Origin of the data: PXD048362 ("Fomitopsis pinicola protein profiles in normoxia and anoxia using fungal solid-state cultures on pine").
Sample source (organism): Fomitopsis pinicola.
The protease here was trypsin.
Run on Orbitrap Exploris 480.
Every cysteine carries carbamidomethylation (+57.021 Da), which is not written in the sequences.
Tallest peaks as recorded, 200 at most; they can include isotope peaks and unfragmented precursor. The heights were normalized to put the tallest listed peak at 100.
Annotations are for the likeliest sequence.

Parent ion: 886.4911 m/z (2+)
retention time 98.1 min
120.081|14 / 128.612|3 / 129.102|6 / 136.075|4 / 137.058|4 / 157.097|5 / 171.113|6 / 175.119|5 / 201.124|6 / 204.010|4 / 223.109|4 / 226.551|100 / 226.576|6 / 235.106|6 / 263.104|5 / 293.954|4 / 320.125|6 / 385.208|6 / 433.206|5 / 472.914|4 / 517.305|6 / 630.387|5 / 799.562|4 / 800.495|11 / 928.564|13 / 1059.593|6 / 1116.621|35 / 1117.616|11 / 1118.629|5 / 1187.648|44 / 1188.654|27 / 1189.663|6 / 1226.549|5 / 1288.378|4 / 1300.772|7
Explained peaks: y1 +R 175.119, y4 +TQL 517.305, y5 +L 630.387, y7 +GL 800.495, y8 +Q 928.564, y9 +M 1059.593, y10 +G 1116.621, y11 +A 1187.648, b2 +LG 171.113, b4 +VD 385.208, int(GV-CO) 129.102, int(GV) 157.097, int(SI) 201.124, y10 M+1 1117.616, y10 M+2 1118.629, y11 M+1 1188.654, y11 M+2 1189.663
Interpretation: LGVDSIAGMQGLLTQLR
Estimated confidence: almost certain, 99%
Runners-up: none found
Modifications: none
Calculated monoisotopic mass: 1770.9662 Da
Precursor error: +0.8 ppm
Backbone bonds with an ion: 10 of 16
Protein match: Defective in cullin neddylation protein (FOMPIDRAFT_1051135, S8E141)
Position in protein: 143-159
Neutral mass: 1770.968 Da
Order taken from the database: L1-G2, V3-D4, S5-I6, G11-L12, T14-L16